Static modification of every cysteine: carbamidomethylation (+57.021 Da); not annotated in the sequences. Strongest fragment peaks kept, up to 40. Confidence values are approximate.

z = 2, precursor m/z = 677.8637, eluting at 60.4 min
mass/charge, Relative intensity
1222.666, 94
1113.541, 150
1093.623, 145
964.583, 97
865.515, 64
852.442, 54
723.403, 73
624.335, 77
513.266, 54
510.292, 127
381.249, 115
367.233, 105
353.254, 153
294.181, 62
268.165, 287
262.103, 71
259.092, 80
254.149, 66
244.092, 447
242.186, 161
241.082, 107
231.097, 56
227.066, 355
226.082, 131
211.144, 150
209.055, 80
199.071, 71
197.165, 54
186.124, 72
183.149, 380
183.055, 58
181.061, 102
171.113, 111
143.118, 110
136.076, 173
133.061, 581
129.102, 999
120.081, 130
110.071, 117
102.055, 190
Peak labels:
m/z 133.061: y1
m/z 262.103: y2
m/z 1113.541: y10
m/z 242.186: b2
m/z 865.515: b8
m/z 964.583: b9
m/z 1093.623: b10
m/z 1222.666: b11
m/z 244.092: y2-18
m/z 367.233: b7-18^2+
m/z 268.165: int. PIG
m/z 381.249: int. PIGL
m/z 510.292: int. PIGLE
m/z 624.335: int. PIGLEN
m/z 102.055: imm E
Sequences that fit:
* LKPIGLENVEEN	85%
Modified residues: none
Molecular formula: C59H99N15O21
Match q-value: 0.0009
From protein: Fructose-bisphosphate aldolase (bma-aldo-1, A0A0H5S7G0)
Neutral mass: 1353.713 Da
Order not shown by the fragments: L1-K2, P3-N8

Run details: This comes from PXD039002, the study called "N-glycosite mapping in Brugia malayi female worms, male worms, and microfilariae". The sample is from Brugia malayi. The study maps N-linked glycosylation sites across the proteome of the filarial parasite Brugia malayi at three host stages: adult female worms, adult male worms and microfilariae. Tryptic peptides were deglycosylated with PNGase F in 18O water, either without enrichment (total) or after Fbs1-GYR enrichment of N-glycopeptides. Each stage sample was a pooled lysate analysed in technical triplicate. The sample: material: microfilariae; time: microfilariae; treatment: PNGase F deglycosylation in 18O water; extract: total tryptic peptides (no enrichment). The proteins underwent trypsin digestion. Measured on Q Exactive (HCD).